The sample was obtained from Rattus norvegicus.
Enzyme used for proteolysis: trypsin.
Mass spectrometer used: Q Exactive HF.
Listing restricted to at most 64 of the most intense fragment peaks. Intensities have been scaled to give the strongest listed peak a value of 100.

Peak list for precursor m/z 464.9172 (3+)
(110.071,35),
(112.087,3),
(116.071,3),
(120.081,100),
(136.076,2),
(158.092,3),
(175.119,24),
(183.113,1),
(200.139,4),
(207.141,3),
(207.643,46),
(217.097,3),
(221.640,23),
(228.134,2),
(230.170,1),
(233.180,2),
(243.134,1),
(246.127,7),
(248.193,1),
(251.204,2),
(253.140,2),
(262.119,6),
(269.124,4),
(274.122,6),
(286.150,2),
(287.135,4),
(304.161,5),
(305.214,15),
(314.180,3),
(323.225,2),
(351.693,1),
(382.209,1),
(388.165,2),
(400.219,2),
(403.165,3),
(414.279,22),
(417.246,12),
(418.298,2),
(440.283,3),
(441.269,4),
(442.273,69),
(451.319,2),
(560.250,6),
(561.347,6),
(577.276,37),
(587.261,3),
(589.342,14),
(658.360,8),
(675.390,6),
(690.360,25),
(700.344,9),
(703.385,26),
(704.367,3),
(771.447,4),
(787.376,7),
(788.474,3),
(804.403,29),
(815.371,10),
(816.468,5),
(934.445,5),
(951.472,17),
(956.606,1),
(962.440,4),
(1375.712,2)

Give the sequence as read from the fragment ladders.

The precursor m/z of 464.9172 at charge 3+ translates to a neutral mass of 1391.730 Da.

y series, C-terminal residue first, counted from water plus a proton (19.018):
y1 175.119: +156.101 = R
y2 304.161: +129.042 = E
y3 417.246: +113.085 = L/I
y4 577.276: +160.030 = C(+57.02)
y5 690.360: +113.084 = L/I
y6 804.403: +114.043 = N
y7 951.472: +147.069 = F
Delta mass, final y ion to intact peptide (MH+): 441.27 = H with the terminal +304.21

b ions, from the N-terminus, starting at a proton (1.007):
b1 442.273: +441.266 = H with the terminal +304.21
b2 589.342: +147.069 = F
b3 703.385: +114.043 = N
b4 816.468: +113.083 = L/I

[TMTpro]-HFNIC[Carbamidomethyl]LER matches; calculated mass 1391.730 Da. These steps cannot tell L from I.

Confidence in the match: 0.99
Labelled peaks: imm. H = 110.071, imm. R-NH3 = 112.087, imm. F = 120.081, y1-NH3 = 158.092, y1 = 175.119, internal-NI-CO = 200.139, b1^2 = 221.640, internal-NI = 228.134, internal-LE = 243.134, internal-IC[Carbamidomethyl]-CO = 246.127, internal-FN = 262.119, internal-IC[Carbamidomethyl] = 274.122, y2-H2O = 286.150, y2-NH3 = 287.135, y2 = 304.161, intact tag = 305.214, internal-NIC[Carbamidomethyl] = 388.165, y3-NH3 = 400.219, internal-C[Carbamidomethyl]LE = 403.165, a1 = 414.279, y3 = 417.246, b1 = 442.273, y4-NH3 = 560.250, a2 = 561.347, y4 = 577.276, b2 = 589.342, a3 = 675.390, y5 = 690.360, b3 = 703.385, y6-NH3 = 787.376, a4 = 788.474, y6 = 804.403, b4 = 816.468, y7-NH3 = 934.445, y7 = 951.472